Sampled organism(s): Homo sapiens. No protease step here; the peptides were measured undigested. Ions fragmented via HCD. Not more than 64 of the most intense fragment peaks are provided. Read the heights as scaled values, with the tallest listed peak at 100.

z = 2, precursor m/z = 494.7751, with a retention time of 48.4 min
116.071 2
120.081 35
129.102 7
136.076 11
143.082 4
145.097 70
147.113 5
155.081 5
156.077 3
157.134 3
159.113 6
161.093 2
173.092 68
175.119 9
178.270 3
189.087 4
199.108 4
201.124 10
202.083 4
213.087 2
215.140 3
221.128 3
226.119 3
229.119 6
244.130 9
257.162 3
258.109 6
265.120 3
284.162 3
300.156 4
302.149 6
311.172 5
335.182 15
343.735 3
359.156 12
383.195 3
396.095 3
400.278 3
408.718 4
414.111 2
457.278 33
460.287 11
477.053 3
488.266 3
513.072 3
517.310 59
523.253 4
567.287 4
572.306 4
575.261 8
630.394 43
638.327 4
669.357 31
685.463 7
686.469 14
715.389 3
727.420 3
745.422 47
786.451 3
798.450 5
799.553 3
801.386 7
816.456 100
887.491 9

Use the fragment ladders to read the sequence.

Precursor (2+) at m/z 494.7751: neutral mass 987.536 Da.

The y-ion series, read from the C-terminus, with a start of 19.018 (water plus a proton):
y1 175.119: +156.101 = R
y? 460.287: +285.168 = an unread stretch
y? 517.310: +57.023 = G
y? 630.394: +113.084 = L/I
y? 745.422: +115.028 = D
y? 816.456: +71.034 = A
y? 887.491: +71.035 = A
Gap between the last y ion and the whole peptide (MH+): 101.05 = T

From a start of one proton (1.007), the b ions read from the N-terminal end:
b2 173.092: +172.085 = maybe A + T; order not shown
b3 244.130: +71.038 = A
b4 359.156: +115.026 = D

Reading, N- to C-terminus: TAADLG{285.168}R (unresolved stretches are given as masses). Leu and Ile weigh the same, so both are written L.

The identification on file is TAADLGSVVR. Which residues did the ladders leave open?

285.168: SVV, 285.169 by calculation
The peptide's calculated mass is 987.535 Da.

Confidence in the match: firm, 99%
Peak annotations:
| m/z | ion |
|---|---|
| 143.082 | int AA |
| 145.097 | a2 |
| 155.081 | b2-H2O |
| 173.092 | b2 |
| 175.119 | y1 |
| 201.124 | int DL-CO |
| 226.119 | b3-H2O |
| 229.119 | int DL |
| 244.130 | b3 |
| 257.162 | y2-NH3 |
| 258.109 | int AAD |
| 300.156 | int ADL |
| 359.156 | b4 |
| 460.287 | y4 |
| 517.310 | y5 |
| 630.394 | y6 |
| 745.422 | y7 |
| 798.450 | y8-H2O |
| 816.456 | y8 |
| 887.491 | y9 |